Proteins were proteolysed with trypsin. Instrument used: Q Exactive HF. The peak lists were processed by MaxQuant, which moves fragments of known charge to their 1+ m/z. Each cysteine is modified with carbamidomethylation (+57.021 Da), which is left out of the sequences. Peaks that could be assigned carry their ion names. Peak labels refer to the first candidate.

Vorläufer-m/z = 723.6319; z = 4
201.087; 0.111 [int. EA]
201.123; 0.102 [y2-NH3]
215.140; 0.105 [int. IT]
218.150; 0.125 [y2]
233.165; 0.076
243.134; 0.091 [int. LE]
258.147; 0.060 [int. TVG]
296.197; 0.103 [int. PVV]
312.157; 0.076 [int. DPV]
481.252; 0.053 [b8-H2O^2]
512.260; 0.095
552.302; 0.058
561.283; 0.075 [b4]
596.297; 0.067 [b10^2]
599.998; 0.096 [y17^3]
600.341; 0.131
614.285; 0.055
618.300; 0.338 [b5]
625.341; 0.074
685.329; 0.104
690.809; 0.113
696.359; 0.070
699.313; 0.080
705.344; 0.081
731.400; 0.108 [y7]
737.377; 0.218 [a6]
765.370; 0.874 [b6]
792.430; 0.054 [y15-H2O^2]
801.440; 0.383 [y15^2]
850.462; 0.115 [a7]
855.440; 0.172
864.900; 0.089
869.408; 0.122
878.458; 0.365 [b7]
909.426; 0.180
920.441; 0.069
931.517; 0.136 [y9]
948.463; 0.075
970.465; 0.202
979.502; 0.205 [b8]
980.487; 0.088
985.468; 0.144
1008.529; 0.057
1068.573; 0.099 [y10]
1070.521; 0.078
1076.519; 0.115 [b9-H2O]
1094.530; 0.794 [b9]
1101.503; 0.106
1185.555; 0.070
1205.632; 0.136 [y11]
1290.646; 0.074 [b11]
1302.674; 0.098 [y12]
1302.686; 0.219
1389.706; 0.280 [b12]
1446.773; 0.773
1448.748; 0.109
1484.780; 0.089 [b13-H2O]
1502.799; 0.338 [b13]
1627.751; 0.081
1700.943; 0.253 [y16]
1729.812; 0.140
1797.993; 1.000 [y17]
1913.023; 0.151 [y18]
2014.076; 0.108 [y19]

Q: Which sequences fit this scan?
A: RFEQGFITDPVVLSPHHTVGDVLEAK - 0.99

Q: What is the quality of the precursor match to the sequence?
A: m/z calculated: 723.6317. Resulting error: +0.3 ppm.

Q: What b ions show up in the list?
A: b4, b5, b6, b7, b8, b9, b10, b11, b12 and b13.